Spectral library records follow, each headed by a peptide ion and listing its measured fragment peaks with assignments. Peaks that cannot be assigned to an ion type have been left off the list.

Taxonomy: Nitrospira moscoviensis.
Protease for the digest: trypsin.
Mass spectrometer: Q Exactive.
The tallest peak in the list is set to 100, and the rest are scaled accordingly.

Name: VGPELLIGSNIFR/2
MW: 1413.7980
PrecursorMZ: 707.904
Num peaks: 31
127.086 9 int. GP-28
129.102 5 a2
143.117 10 int. IG-28
155.081 15 int. GP
171.112 9 int. IG
175.118 20 y1
199.107 20 int. PE-28
199.180 4 int. LL-28
227.101 55 int. PE
227.175 5 int. LL
243.132 9 int. EL
254.148 5 b3
284.122 38 int. GPE
322.184 8 y2
340.185 44 int. PEL
355.196 7 a4
365.180 7 b4-18
372.186 5 int. IGSN
383.189 8 b4
397.206 18 int. GPEL
453.269 12 int. PELL
478.265 5 b5-18
496.273 8 b5
549.310 6 y4
618.328 6 y5-18
636.344 14 y5
693.364 95 y6
806.447 100 y7
919.530 76 y8
1032.615 36 y9
1161.654 9 y10
Match confidence: very high, 99%